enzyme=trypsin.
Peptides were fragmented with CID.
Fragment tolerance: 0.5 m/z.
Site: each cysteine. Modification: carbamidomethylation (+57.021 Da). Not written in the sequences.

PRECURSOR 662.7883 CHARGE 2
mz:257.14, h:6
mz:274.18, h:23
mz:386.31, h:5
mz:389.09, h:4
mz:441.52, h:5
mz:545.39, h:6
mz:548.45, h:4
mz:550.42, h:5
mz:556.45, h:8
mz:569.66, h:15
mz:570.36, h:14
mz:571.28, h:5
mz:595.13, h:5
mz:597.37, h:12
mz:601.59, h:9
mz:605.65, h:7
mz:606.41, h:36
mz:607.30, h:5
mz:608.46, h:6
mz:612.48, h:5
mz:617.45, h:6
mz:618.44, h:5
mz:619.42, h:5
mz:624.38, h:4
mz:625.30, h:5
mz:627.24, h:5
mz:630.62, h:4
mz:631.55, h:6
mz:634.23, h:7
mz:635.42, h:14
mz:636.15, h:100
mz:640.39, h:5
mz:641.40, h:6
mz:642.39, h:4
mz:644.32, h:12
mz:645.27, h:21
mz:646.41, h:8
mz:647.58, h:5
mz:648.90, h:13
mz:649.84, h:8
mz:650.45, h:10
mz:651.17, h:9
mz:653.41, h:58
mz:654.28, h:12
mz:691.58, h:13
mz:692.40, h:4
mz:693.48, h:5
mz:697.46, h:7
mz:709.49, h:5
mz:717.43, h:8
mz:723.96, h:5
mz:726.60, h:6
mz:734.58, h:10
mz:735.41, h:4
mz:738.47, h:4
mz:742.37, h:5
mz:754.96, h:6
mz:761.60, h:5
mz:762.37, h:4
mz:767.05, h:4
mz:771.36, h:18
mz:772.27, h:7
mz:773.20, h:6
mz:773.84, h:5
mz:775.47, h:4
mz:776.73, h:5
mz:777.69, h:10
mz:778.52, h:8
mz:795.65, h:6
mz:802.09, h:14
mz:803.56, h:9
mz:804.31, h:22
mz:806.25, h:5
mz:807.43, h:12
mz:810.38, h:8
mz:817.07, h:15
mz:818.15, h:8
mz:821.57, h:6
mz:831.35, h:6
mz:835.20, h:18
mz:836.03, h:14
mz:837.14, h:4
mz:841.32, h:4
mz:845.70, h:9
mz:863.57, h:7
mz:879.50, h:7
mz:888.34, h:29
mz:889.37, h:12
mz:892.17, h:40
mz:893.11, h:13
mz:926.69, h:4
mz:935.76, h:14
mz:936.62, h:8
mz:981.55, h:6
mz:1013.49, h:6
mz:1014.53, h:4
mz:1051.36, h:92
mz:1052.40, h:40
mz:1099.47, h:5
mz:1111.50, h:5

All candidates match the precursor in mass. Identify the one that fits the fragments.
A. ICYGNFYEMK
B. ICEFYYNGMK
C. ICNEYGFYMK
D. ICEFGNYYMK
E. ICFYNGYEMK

Option A, ICYGNFYEMK. Matches among the b and y ions: 9 for A, 6 for B, 5 for C, 7 for D and 6 for E.

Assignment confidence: firm
Annotation:
  1051.36 y8
  653.41 precursor-H2O++
  1052.40 y8 M+1
  606.41 y9++
  888.34 y7
  274.18 b2
  570.36 y4
  889.37 y7 M+1
  717.43 y5
  831.35 y6
  571.28 y4 M+1